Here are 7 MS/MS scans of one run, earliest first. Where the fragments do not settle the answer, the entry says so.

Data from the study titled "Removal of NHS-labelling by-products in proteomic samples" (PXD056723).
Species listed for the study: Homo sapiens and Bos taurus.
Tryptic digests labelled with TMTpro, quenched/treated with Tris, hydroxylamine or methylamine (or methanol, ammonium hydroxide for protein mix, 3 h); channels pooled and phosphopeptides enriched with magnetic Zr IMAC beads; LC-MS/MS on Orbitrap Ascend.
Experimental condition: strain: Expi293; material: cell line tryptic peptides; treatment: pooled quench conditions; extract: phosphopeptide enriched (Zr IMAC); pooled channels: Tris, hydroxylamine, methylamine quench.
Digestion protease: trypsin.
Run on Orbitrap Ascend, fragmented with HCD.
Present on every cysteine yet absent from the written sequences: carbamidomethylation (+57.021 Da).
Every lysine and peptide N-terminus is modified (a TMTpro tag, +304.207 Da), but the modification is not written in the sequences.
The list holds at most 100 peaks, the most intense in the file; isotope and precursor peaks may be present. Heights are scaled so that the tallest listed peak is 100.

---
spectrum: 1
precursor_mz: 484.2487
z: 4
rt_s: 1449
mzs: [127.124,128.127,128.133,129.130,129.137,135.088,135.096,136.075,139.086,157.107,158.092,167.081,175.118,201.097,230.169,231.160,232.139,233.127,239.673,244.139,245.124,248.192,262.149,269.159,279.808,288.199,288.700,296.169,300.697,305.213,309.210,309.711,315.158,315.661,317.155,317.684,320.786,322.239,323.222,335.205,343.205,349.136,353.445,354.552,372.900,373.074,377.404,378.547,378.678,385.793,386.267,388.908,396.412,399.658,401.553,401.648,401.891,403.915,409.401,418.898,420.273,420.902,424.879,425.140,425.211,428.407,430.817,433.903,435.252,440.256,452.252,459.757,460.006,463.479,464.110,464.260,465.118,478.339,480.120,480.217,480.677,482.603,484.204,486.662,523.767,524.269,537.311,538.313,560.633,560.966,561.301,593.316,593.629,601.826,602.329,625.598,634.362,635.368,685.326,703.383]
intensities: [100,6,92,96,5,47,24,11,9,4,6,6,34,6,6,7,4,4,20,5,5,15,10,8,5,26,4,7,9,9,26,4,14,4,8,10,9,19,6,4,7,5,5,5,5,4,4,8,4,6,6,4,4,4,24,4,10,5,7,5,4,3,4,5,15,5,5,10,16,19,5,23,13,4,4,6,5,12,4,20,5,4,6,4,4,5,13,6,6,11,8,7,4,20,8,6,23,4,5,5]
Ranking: {"SNSLRRDS[+79.9663]PPPPAR": "more likely than not", "S[+79.9663]NSLRRDSPPPPAR": "less likely"}
Localization is not certain.
Annotated peaks for the first candidate:
* 175.118 = y1
* 343.205 = y3
* 440.256 = y4
* 537.311 = y5
* 269.159 = y5²⁺
* 634.362 = y6
* 317.684 = y6²⁺
* 593.316 = b3
* 378.547 = b7³⁺
* 157.107 = y1-H2O
* 158.092 = y1-NH3
* 703.383 = y7-H3PO4
* 601.826 = b8-H3PO4²⁺
* 459.757 = precursor-H3PO4⁴⁺
* 305.213 = cleaved tag
* 127.124 = reporter ion
* 128.127 = reporter ion
* 128.133 = reporter ion
* 129.130 = reporter ion
* 129.137 = reporter ion
* 460.006 = precursor-H3PO4⁴⁺ M+1
* 538.313 = y5 M+1
* 602.329 = b8-H3PO4²⁺ M+1
* 635.368 = y6 M+1

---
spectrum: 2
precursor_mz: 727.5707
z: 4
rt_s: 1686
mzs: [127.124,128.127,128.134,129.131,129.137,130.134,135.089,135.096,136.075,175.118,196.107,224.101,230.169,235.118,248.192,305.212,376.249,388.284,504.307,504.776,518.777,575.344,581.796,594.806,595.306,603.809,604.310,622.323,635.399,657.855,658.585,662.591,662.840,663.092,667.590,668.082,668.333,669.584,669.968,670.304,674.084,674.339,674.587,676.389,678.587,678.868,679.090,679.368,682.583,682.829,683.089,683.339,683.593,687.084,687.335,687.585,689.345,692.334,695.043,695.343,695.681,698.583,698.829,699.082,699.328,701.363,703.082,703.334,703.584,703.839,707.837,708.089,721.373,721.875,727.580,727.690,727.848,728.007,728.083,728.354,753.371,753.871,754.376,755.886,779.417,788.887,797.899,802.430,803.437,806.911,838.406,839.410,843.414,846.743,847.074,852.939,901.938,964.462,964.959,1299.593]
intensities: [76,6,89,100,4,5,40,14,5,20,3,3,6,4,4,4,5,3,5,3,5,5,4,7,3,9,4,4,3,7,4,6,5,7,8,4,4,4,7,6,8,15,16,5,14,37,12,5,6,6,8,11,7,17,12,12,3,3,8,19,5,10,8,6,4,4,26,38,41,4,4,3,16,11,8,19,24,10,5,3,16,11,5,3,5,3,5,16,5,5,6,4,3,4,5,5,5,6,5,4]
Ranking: {"AQATGS[+79.9663]PHTS[+79.9663]PTHGGGRPM[+15.9949]PMPVR": "highly likely"}
Annotated peaks:
* 175.118 = y1
* 843.414 = y7
* 753.371 = y14²⁺
* 669.968 = y18³⁺
* 376.249 = b1
* 504.307 = b2
* 575.344 = b3
* 676.389 = b4
* 779.417 = y7-CH4SO
* 721.373 = y14-CH4SO²⁺
* 838.406 = y16-H3PO4²⁺
* 802.430 = b6-H3PO4
* 518.777 = b8-H3PO4²⁺
* 703.082 = precursor-H3PO4⁴⁺
* 727.580 = precursor⁴⁺
* 305.212 = cleaved tag
* 127.124 = reporter ion
* 128.127 = reporter ion
* 128.134 = reporter ion
* 129.131 = reporter ion
* 129.137 = reporter ion
* 130.134 = reporter ion
* 670.304 = y18³⁺ M+1
* 703.334 = precursor-H3PO4⁴⁺ M+1
* 703.584 = precursor-H3PO4⁴⁺ M+2
* 703.839 = precursor-H3PO4⁴⁺ M+3
* 721.875 = y14-CH4SO²⁺ M+1
* 753.871 = y14²⁺ M+1
* 754.376 = y14²⁺ M+2
* 803.437 = b6-H3PO4 M+1

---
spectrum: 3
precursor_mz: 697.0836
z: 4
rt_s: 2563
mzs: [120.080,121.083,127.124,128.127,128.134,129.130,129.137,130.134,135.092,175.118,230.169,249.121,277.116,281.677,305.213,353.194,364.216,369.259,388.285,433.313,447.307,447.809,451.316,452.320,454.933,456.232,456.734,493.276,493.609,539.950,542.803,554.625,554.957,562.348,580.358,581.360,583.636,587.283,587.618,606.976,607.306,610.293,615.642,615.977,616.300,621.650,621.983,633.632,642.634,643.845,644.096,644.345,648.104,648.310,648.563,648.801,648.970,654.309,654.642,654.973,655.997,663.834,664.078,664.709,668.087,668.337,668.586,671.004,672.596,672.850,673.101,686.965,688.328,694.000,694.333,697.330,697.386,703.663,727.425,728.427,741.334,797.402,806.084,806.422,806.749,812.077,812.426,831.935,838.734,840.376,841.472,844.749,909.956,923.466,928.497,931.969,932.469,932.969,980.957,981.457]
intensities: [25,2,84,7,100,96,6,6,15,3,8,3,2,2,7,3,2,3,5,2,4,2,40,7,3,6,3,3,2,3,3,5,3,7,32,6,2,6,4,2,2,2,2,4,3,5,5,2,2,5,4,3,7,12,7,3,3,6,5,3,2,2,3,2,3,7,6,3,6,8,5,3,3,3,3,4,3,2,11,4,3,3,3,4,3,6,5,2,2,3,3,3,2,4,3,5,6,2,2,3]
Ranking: {"RKPS[+79.9663]TS[+79.9663]DDSDSNFEK": "less likely", "RKPSTS[+79.9663]DDS[+79.9663]DSNFEK": "less likely", "RKPST[+79.9663]S[+79.9663]DDSDSNFEK": "less likely", "RKPSTSDDS[+79.9663]DS[+79.9663]NFEK": "less likely"}
Localization is not certain.
Annotated peaks for the first candidate:
* 451.316 = y1
* 580.358 = y2
* 727.425 = y3
* 364.216 = y3²⁺
* 841.472 = y4
* 928.497 = y5
* 447.307 = b2²⁺
* 686.965 = b12³⁺
* 562.348 = y2-H2O
* 281.677 = y2-H2O²⁺
* 456.232 = y5-NH3²⁺
* 980.957 = b12-H3PO4²⁺
* 433.313 = a1
* 672.596 = precursor-H3PO4⁴⁺
* 120.080 = F immonium
* 305.213 = cleaved tag
* 127.124 = reporter ion
* 128.127 = reporter ion
* 128.134 = reporter ion
* 129.130 = reporter ion
* 129.137 = reporter ion
* 130.134 = reporter ion
* 121.083 = F immonium M+1
* 447.809 = b2²⁺ M+1
* 452.320 = y1 M+1
* 456.734 = y5-NH3²⁺ M+1
* 581.360 = y2 M+1
* 672.850 = precursor-H3PO4⁴⁺ M+1
* 673.101 = precursor-H3PO4⁴⁺ M+2
* 728.427 = y3 M+1
* 981.457 = b12-H3PO4²⁺ M+1

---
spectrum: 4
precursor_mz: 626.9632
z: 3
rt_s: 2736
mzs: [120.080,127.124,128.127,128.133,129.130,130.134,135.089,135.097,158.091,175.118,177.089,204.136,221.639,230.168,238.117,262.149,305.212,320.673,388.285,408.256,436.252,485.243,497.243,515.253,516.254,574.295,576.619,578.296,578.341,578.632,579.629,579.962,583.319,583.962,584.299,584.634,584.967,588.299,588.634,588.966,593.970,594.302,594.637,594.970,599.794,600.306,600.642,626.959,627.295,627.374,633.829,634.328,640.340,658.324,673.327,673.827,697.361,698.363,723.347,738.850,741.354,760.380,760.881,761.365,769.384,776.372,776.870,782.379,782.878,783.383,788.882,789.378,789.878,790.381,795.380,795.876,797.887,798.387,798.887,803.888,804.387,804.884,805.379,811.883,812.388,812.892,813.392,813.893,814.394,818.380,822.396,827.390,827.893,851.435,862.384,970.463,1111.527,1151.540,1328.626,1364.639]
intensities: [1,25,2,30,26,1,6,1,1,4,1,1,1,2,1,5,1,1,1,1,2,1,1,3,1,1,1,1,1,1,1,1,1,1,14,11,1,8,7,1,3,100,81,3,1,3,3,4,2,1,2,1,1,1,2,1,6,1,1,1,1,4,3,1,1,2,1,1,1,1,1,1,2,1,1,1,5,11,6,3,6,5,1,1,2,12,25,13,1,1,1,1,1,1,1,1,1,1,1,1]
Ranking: {"MFGGPGTASRPSS[+79.9663]SR": "more likely than not", "MFGGPGTASRPS[+79.9663]SSR": "less likely"}
Localization is not certain.
Annotated peaks for the first candidate:
* 175.118 = y1
* 262.149 = y2
* 436.252 = b1
* 583.319 = b2
* 640.340 = b3
* 697.361 = b4
* 851.435 = b6
* 633.829 = b10²⁺
* 158.091 = y1-NH3
* 515.253 = y5-H3PO4
* 599.794 = y13-H3PO4²⁺
* 673.327 = y14-H3PO4²⁺
* 760.380 = b13-H3PO4²⁺
* 803.888 = b14-H3PO4²⁺
* 408.256 = a1
* 594.302 = precursor-H3PO4³⁺
* 626.959 = precursor³⁺
* 120.080 = F immonium
* 305.212 = cleaved tag
* 127.124 = reporter ion
* 128.127 = reporter ion
* 128.133 = reporter ion
* 129.130 = reporter ion
* 130.134 = reporter ion
* 516.254 = y5-H3PO4 M+1
* 594.637 = precursor-H3PO4³⁺ M+1
* 594.970 = precursor-H3PO4³⁺ M+2
* 627.295 = precursor³⁺ M+1
* 634.328 = b10²⁺ M+1
* 673.827 = y14-H3PO4²⁺ M+1
* 698.363 = b4 M+1
* 760.881 = b13-H3PO4²⁺ M+1

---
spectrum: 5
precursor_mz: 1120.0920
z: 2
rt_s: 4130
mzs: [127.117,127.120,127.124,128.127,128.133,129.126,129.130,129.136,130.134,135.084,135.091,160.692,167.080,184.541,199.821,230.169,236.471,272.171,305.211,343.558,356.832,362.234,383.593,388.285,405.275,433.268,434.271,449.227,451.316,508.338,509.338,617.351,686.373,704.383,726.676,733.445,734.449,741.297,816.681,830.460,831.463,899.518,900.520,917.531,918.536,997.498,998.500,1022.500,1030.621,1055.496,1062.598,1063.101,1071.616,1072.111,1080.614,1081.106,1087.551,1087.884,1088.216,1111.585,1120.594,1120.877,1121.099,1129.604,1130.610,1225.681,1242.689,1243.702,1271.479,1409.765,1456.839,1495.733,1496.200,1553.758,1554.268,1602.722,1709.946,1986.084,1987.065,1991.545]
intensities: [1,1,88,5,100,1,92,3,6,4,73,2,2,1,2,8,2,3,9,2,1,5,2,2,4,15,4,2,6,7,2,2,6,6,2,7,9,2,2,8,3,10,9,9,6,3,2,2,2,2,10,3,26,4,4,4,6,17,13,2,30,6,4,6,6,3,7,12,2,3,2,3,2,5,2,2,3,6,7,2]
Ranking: {"GAPSSPATGVLPS[+79.9663]PQGK": "almost certain"}
Annotated peaks:
* 451.316 = y1
* 508.338 = y2
* 733.445 = y4
* 997.498 = y6
* 362.234 = b1
* 433.268 = b2
* 617.351 = b4
* 704.383 = b5
* 1129.604 = b10
* 1242.689 = b11
* 899.518 = y6-H3PO4
* 686.373 = b5-H2O
* 405.275 = a2
* 1111.585 = precursor-NH3²⁺
* 305.211 = cleaved tag
* 127.120 = reporter ion
* 127.124 = reporter ion
* 128.127 = reporter ion
* 128.133 = reporter ion
* 129.126 = reporter ion
* 129.130 = reporter ion
* 129.136 = reporter ion
* 130.134 = reporter ion
* 434.271 = b2 M+1
* 509.338 = y2 M+1
* 900.520 = y6-H3PO4 M+1
* 998.500 = y6 M+1
* 1130.610 = b10 M+1

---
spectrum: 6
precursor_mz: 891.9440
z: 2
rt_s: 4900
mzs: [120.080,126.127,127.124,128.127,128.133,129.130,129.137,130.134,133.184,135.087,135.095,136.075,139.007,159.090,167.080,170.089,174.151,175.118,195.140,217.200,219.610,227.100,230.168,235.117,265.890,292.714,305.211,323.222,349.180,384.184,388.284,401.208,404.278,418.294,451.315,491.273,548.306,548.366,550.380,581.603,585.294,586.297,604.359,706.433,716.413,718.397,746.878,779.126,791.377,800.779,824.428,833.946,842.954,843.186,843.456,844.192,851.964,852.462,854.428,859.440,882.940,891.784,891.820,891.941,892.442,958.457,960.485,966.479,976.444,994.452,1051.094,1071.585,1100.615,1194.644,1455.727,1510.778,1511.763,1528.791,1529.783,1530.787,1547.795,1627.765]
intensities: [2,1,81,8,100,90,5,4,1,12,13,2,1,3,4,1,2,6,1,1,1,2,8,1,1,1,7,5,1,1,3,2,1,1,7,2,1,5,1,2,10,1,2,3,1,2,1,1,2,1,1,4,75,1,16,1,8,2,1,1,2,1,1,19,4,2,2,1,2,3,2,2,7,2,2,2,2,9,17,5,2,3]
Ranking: {"GEIGGLSLS[+79.9663]PSPER": "highly likely", "GEIGGLS[+79.9663]LSPSPER": "less likely"}
Localization is not certain.
Annotated peaks for the first candidate:
* 175.118 = y1
* 401.208 = y3
* 585.294 = y5
* 491.273 = b2
* 604.359 = b3
* 718.397 = b5
* 384.184 = y3-NH3
* 854.428 = y8-H3PO4
* 1194.644 = y12-H3PO4
* 1100.615 = b9-H3PO4
* 1510.778 = b13-H3PO4
* 842.954 = precursor-H3PO4²⁺
* 882.940 = precursor-H2O²⁺
* 891.941 = precursor²⁺
* 227.100 = PE internal
* 305.211 = cleaved tag
* 126.127 = reporter ion
* 127.124 = reporter ion
* 128.127 = reporter ion
* 128.133 = reporter ion
* 129.130 = reporter ion
* 129.137 = reporter ion
* 130.134 = reporter ion
* 586.297 = y5 M+1
* 843.456 = precursor-H3PO4²⁺ M+1
* 892.442 = precursor²⁺ M+1

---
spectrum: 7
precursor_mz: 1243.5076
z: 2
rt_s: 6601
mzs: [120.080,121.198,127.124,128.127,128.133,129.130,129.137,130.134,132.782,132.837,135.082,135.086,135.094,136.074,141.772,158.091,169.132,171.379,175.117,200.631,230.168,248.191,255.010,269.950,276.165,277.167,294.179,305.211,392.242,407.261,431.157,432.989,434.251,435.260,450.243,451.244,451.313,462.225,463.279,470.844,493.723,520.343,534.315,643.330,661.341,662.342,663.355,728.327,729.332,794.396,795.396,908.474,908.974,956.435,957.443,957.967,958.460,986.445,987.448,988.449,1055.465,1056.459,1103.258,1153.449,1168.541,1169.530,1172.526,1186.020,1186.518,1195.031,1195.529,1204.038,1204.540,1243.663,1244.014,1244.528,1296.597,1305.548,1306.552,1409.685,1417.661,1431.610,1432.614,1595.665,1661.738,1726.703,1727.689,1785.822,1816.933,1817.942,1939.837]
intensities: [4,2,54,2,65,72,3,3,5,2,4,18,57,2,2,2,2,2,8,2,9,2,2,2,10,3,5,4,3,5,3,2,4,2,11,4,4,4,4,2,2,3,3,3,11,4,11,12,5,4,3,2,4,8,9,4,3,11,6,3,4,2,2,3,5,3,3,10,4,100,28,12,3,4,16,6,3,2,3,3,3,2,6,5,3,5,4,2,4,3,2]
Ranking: {"SAAEMYGS[+79.9663]SFDLDYDFQR": "more likely than not", "SAAEMYGSS[+79.9663]FDLDYDFQR": "less likely"}
Localization is not certain.
Annotated peaks for the first candidate:
* 175.117 = y1
* 450.243 = y3
* 728.327 = y5
* 956.435 = y7
* 392.242 = b1
* 463.279 = b2
* 534.315 = b3
* 663.355 = b4
* 794.396 = b5
* 158.091 = y1-NH3
* 1431.610 = y12-H3PO4
* 1432.614 = b11-H3PO4
* 120.080 = F immonium
* 136.074 = Y immonium
* 305.211 = cleaved tag
* 127.124 = reporter ion
* 128.127 = reporter ion
* 128.133 = reporter ion
* 129.130 = reporter ion
* 129.137 = reporter ion
* 130.134 = reporter ion
* 451.244 = y3 M+1
* 729.332 = y5 M+1
* 795.396 = b5 M+1
* 957.443 = y7 M+1